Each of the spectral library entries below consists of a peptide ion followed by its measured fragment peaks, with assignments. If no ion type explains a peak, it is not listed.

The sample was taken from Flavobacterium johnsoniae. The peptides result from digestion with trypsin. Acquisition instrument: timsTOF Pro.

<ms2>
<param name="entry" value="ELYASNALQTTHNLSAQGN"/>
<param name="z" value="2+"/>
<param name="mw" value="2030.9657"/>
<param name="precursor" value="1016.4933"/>
<masses>318.142 388.187 459.189 476.201 564.261 660.300 678.312 732.316 749.344 840.407 923.446 1007.496 1007.981 1042.511 1152.550 1170.567 1537.749 1842.903</masses>
<heights>194 307 132 178 205 234 144 390 999 239 273 316 437 145 195 311 231 444</heights>
<ann>"y3" "b3-H2O" "y5-NH3" "y5" "b5" "b6-H2O" "b6" "b7-NH3" "b7" "y8" "y9-H2O" "precursor-H2O²⁺" "precursor-NH3²⁺" "y10" "y11-H2O" "y11" "y15-H2O" "b17"</ann>
</ms2>
Certainty: high, 99%

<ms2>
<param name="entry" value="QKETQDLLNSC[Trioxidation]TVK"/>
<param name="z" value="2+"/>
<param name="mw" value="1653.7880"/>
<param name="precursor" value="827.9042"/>
<masses>239.154 246.182 347.229 369.179 386.204 469.243 470.228 487.251 498.224 585.255 597.299 615.315 681.282 682.272 699.300 712.328 713.318 730.340 812.383 825.410 843.415 925.475 938.507 939.490 956.501 1070.540 1269.603 1391.616</masses>
<heights>173 135 452 98 109 79 185 150 453 809 81 181 99 386 999 69 240 150 405 83 146 220 70 343 252 132 139 193</heights>
<ann>"b2-H2O" "y2" "y3" "b3-NH3" "b3" "b4-H2O" "b4-NH3" "b4" "y4" "y5" "b5-H2O" "b5" "y6-H2O" "y6-NH3" "y6" "b6-H2O" "b6-NH3" "b6" "y7" "b7-H2O" "b7" "y8" "b8-H2O" "b8-NH3" "b8" "b9" "y11" "b12-H2O"</ann>
</ms2>
Certainty: fairly high, 90%

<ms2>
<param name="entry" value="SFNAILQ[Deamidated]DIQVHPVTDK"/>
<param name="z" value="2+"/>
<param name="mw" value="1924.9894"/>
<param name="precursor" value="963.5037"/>
<masses>363.192 420.188 505.277 515.261 533.277 559.312 618.364 646.350 696.370 775.401 795.447 890.432 923.505 1003.527 1019.559 1151.613 1280.649 1506.843</masses>
<heights>165 872 245 127 359 999 96 94 81 137 156 71 117 116 109 296 311 121</heights>
<ann>"y3" "b4" "a5" "b5-H2O" "b5" "y5" "a6" "b6" "y6" "b7" "y7" "b8" "y8" "b9" "y9-NH3" "y10" "y11" "y13"</ann>
</ms2>
Certainty: high, 99%